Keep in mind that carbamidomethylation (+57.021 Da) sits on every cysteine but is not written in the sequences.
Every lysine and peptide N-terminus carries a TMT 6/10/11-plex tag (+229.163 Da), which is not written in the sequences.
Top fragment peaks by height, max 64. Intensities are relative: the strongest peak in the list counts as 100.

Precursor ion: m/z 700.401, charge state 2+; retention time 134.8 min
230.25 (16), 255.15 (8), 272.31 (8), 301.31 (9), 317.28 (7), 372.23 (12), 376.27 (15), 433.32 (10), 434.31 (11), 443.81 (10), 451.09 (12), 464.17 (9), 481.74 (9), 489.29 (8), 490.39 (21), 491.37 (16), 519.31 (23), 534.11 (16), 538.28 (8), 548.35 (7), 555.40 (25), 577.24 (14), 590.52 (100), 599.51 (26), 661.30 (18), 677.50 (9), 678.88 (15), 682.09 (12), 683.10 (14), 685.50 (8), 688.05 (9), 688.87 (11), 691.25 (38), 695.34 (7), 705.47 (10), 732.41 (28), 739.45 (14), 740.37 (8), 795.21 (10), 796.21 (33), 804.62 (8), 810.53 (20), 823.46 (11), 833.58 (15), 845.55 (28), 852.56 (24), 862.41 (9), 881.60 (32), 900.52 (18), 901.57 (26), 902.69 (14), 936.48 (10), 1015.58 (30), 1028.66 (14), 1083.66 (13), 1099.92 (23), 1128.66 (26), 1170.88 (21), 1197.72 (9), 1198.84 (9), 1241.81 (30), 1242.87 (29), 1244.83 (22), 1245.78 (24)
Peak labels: prec-H2O^2 = 691.25; b6 = 1015.58; b7 = 1128.66; b5 = 852.56; b3 = 577.24; y8 = 1083.66; y6 = 823.46; b4 = 705.47; y7 = 936.48; b2 = 464.17; y2-NH3 = 255.15; y2 = 272.31; y4 = 548.35; b1 = 317.28; y5 = 695.34
Top candidate: SFLQFYLPR
Confidence in the match: firm
Molecular formula: C66[13C]4H103N14[15N]O15 | Theoretical neutral mass: 1398.7863 Da | Intensity explained: 20% | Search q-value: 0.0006 | Species: Paratrimastix pyriformis | Observed mass: 1398.787 Da | Residues the ladder does not order: P8-R9

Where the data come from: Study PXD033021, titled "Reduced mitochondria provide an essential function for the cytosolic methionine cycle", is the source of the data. Organism: Paratrimastix pyriformis. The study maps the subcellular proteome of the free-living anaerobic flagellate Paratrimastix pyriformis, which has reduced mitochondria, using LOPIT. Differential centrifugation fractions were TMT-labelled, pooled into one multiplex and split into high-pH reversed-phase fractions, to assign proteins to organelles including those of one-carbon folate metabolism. Experimental condition: material: cells; tmt channels: differential centrifugation subcellular fractions (LOPIT). Proteins were digested with trypsin. Acquired on Orbitrap Fusion with CID. Low-resolution MS/MS; allow 0.5 m/z on fragment masses.